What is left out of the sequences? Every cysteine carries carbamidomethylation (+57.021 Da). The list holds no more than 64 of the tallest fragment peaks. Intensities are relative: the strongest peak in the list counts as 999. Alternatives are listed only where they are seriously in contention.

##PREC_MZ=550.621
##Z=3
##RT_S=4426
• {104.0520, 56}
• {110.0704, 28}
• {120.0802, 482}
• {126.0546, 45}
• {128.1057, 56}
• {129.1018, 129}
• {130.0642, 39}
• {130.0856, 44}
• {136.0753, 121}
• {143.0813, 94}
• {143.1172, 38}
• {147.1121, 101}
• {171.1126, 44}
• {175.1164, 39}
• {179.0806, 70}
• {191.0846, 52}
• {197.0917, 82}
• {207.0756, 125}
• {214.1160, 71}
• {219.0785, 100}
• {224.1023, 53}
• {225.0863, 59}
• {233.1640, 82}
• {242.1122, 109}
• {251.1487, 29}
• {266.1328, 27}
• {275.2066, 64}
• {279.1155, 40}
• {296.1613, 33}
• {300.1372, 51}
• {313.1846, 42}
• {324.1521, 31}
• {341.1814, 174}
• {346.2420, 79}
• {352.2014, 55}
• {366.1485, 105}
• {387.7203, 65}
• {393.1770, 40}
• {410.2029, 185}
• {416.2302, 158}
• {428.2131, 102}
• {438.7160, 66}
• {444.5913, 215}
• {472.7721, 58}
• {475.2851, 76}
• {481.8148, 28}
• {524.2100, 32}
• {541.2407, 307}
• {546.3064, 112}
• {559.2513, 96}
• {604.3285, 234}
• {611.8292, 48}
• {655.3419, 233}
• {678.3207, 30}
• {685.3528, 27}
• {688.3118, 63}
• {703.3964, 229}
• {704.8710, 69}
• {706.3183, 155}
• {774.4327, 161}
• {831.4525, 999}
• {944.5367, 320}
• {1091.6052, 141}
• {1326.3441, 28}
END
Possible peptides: {"[Acetyl]-QAVSMFLGAVEEAKK": "99%"}
Molecular formula: C73H120N18O23S
Backbone bonds with an ion: 13 of 14
From protein: Alpha-aminoadipic semialdehyde dehydrogenase (ALDH7A1, P49419)
Location: 376-390
Identified fragments:
104.0520,M immonium
120.0802,F immonium
129.1018,y1-H2O
130.0856,y1-NH3
143.0813,a1
143.1172,internal AV-CO
147.1121,y1
171.1126,internal AV
191.0846,internal SM-CO
214.1160,a2
219.0785,internal SM
224.1023,b2-H2O
225.0863,b2-NH3
242.1122,b2
275.2066,y2
279.1155,internal MF
313.1846,a3
324.1521,b3-NH3
341.1814,b3
346.2420,y3
352.2014,y6++
366.1485,internal SMF
387.7203,y7++
410.2029,b4-H2O
416.2302,y8++
428.2131,b4
472.7721,y9++
475.2851,y4
541.2407,b5-H2O
546.3064,y10++
559.2513,b5
604.3285,y5
611.8292,y11++
655.3419,y12++
678.3207,a6
688.3118,b6-H2O
703.3964,y6
704.8710,y13++
706.3183,b6
774.4327,y7
831.4525,y8
944.5367,y9
1091.6052,y10

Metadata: The biological material was derived from Homo sapiens. The digesting enzyme was trypsin. MS/MS fragmentation: HCD.